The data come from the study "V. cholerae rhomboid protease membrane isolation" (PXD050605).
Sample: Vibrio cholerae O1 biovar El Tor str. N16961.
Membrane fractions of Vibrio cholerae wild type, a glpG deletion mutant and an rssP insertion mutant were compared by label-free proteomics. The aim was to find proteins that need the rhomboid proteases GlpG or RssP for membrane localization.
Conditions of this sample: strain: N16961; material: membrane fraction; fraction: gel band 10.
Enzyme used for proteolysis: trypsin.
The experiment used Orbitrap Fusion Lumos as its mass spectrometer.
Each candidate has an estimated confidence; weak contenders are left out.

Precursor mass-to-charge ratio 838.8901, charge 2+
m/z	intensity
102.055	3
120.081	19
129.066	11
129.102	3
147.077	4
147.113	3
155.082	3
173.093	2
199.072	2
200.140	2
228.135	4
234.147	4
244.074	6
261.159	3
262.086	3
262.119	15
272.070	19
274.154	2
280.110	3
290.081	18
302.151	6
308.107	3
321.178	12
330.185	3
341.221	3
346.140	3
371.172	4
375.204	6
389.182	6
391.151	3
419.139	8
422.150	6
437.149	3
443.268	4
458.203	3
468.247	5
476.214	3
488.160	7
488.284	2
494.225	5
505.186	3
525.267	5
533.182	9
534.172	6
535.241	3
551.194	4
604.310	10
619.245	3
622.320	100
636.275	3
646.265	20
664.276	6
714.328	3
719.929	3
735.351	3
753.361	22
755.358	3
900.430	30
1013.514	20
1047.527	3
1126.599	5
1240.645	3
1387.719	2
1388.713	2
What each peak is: 147.113 is y1 +K, 234.147 is y2 +S, 321.178 is y3 +S, 468.247 is y4 +F, 525.267 is y5 +G, 622.320 is y6 +P, 753.361 is y7 +M, 900.430 is y8 +F, 1013.514 is y9 +I, 1126.599 is y10 +L, 1240.645 is y11 +N, 1387.719 is y12 +F, 290.081 is b2 +EC(cam), 437.149 is b3 +F, 551.194 is b4 +N, 664.276 is b5 +L, 129.102 is y1-H2O, 604.310 is y6-H2O, 735.351 is y7-H2O, 272.070 is b2-H2O, 419.139 is b3-H2O, 533.182 is b4-H2O, 534.172 is b4-NH3, 646.265 is b5-H2O, 102.055 is a1, 262.086 is a2, 155.082 is internal PG, 200.140 is internal NL-CO, 228.135 is internal NL, 261.159 is internal IF, 262.119 is internal FN, 280.110 is internal C(cam)F-CO, 302.151 is internal PGF, 308.107 is internal C(cam)F, 341.221 is internal NLI, 375.204 is internal FNL, 389.182 is internal PGFS, 422.150 is internal C(cam)FN, 476.214 is internal PGFSS, 488.284 is internal FNLI, 120.081 is immonium F, 1388.713 is y12 isotope
First choice: EC(cam)FNLIFMPGFSSK
Confidence in the match: firm
Theoretical neutral mass: 1675.7738 Da | Precursor error: -4.9 ppm | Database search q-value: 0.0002 | Protein: Chemotaxis protein CheA (VC_2063, Q9KQD7) | Position in protein: 583-596 | Species: Vibrio cholerae